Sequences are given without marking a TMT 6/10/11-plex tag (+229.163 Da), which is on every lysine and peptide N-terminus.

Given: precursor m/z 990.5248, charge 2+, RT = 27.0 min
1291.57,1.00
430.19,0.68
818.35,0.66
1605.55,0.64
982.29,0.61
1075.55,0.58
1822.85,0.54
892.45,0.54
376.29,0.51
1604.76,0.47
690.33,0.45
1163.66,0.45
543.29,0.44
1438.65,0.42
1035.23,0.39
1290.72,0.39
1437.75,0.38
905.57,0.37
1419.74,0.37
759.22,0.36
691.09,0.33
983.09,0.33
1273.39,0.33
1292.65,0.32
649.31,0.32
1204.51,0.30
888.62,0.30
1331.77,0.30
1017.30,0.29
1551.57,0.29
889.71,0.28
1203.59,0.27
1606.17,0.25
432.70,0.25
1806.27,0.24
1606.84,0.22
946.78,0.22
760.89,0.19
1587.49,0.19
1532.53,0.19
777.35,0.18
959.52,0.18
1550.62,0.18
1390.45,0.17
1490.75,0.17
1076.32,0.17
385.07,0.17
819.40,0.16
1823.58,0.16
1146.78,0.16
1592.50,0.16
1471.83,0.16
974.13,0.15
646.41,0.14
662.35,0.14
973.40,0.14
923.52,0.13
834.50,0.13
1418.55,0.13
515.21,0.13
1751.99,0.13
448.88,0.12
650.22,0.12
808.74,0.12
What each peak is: 376.29 y1 | 430.19 b2 | 515.21 a3 | 543.29 b3 | 649.31 y4 | 650.22 y4 isotope | 662.35 a4 | 690.33 b4 | 777.35 y5 | 818.35 b5 | 819.40 b5 isotope | 905.57 y6 | 1075.55 b7 | 1203.59 b8 | 1290.72 y9 | 1331.77 b9 | 1418.55 b10 | 1437.75 y10 | 1438.65 y10 isotope | 1471.83 b11-H2O | 1550.62 y11 | 1604.76 b12
Proposed peptide: AELFQQEQQSADK 99%
PTMs: only the fixed ones; Molecular formula: C80[13C]8H140N20[15N]2O29; Monoisotopic mass: 1979.0366 Da; Intensity explained: 39%; Protein match: Death-inducer obliterator 1 (DIDO1, Q9BTC0); Location: 1532-1544; Order taken from the database: A1-E2, Q6-E7, A11-D12

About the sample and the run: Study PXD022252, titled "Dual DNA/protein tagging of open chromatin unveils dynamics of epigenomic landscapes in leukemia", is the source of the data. Sample species: Homo sapiens. Experimental condition: material: nuclear lysate; extract: streptavidin enrichment of biotin-tagged chromatin proteins. Proteins were cut into peptides with trypsin. Fragmentation by CID; spectra measured on LTQ Orbitrap. Fragment tolerance: 0.5 m/z.